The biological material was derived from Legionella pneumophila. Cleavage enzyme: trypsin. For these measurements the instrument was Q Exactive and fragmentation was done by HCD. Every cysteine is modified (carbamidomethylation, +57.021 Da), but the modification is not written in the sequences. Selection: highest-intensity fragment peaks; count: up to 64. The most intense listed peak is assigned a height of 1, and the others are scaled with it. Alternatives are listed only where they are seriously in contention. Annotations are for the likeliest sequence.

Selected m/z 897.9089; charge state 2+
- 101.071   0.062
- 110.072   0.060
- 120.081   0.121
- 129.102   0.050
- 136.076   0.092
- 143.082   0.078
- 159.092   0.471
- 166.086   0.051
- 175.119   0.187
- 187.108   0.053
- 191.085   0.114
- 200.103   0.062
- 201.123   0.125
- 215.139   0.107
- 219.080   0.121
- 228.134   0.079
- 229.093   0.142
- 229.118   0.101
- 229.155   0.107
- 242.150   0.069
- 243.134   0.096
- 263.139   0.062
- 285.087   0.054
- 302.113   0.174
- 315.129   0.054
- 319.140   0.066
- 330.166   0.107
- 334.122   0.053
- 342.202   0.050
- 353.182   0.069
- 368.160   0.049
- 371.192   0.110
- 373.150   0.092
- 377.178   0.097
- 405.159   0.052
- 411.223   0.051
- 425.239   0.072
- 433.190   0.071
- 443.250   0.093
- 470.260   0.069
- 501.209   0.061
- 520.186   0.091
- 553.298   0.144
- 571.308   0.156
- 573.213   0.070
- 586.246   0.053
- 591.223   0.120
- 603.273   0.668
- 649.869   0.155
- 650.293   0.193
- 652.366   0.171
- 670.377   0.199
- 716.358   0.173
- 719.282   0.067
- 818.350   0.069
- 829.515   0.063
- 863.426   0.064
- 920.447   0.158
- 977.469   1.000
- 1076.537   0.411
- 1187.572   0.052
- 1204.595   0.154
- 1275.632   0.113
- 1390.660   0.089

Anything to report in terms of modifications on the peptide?
No reportable modification.

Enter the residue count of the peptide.
16 residues in total.

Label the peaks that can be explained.
y1 (175.119), y3 (377.178), y5 (603.273), y6 (716.358), y7 (863.426), y8 (920.447), y9 (977.469), y10 (1076.537), y11 (1204.595), y12 (1275.632), y13 (1390.660), b2 (219.080), b3 (405.159), b4 (520.186), b5 (591.223), b6 (719.282), b7 (818.350), y5-NH3 (586.246), y11-NH3 (1187.572), b5-H2O (573.213), a2 (191.085), int(AQ) (200.103), int(QV) (228.134), int(WD) (302.113), int(DAQ) (315.129), int(WDA) (373.150), int(WDAQ) (501.209), imm(Q) (101.071), imm(F) (120.081), imm(W) (159.092)

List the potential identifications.
SMWDAQVGGFLPESDR (near certain, 99%)

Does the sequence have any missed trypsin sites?
None.

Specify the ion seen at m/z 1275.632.
The peak at m/z 1275.632 is assigned to y12, which represents the last 12 residues (AQVGGFLPESDR), charge 1+.

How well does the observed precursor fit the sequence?
The calculated m/z is 897.9094, so the error is -0.6 ppm.